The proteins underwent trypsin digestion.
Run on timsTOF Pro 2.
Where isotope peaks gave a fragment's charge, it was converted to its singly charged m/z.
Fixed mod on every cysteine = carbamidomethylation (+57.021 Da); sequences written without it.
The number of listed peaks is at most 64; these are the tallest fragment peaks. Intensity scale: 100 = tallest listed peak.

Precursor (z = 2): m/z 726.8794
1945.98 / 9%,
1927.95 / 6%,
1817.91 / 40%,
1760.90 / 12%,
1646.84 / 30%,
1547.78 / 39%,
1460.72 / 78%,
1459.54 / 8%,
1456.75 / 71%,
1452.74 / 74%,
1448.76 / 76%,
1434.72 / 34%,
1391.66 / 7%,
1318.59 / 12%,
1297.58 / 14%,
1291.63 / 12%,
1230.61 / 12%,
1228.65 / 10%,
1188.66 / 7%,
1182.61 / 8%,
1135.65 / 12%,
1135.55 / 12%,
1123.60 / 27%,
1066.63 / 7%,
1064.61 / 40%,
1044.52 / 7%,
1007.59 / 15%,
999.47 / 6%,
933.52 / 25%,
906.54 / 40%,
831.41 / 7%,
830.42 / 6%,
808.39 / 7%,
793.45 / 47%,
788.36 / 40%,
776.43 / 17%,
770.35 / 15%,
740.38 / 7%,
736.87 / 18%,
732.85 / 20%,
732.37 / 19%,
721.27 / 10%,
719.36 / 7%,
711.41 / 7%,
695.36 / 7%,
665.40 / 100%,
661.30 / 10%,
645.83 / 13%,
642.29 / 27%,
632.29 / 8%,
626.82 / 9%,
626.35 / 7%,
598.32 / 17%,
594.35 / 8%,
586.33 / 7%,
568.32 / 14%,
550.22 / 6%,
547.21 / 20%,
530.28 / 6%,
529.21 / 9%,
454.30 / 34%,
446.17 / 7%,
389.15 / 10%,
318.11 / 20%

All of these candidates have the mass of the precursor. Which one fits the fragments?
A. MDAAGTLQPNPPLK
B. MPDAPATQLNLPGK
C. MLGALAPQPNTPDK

The answer is A, MDAAGTLQPNPPLK.

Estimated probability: 99%
Explained peaks:
mz,ion
454.30,y4
665.40,y6 +PN
793.45,y7 +Q
906.54,y8 +L
1007.59,y9 +T
1064.61,y10 +G
1135.65,y11 +A
568.32,y11²⁺
318.11,b3 +MDA
389.15,b4 +A
446.17,b5 +G
547.21,b6 +T
788.36,b8 +LQ
999.47,b10 +PN
776.43,y7-NH3
1188.66,y12-H2O
529.21,b6-H2O
642.29,b7-H2O
770.35,b8-H2O
1452.74,prec